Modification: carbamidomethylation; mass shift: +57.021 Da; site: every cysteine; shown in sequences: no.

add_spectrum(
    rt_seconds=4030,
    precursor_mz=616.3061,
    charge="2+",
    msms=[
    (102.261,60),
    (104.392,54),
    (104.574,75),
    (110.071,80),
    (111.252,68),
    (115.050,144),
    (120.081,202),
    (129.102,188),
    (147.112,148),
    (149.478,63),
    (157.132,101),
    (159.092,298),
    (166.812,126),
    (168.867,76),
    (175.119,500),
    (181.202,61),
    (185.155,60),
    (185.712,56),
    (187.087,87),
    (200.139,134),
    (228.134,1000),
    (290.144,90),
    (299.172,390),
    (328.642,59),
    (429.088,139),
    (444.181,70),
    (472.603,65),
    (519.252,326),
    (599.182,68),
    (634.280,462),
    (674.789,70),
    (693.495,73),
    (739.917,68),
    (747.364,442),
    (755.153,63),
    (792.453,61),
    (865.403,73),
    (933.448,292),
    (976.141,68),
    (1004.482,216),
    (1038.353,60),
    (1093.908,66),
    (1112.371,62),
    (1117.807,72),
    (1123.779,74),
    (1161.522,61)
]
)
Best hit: (carb)-ALAWLDTQDR
ID confidence: confident
Chemical formula: C53H82N16O18
Calculated monoisotopic mass: 1230.5993 Da
Mass error: -1.3 ppm
Bond coverage: 8 of 9
Organism: Homo sapiens
Stretches of unproven order: T7-Q8
Fragment assignments: 175.119 (y1) | 290.144 (y2) | 519.252 (y4) | 634.280 (y5) | 747.364 (y6) | 933.448 (y7) | 1004.482 (y8) | 115.050 (b1) | 228.134 (b2) | 299.172 (b3) | 200.139 (a2) | 159.092 (W immonium)

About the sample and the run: Sample species: Homo sapiens. Conditions of this sample: clinical group: histologically normal; time: adult; material: CD4+ T cells; extract: basic reversed-phase peptide fractionation; method: basic reversed-phase fractionation, LTQ Orbitrap Velos; fraction: 22. Ions fragmented via HCD.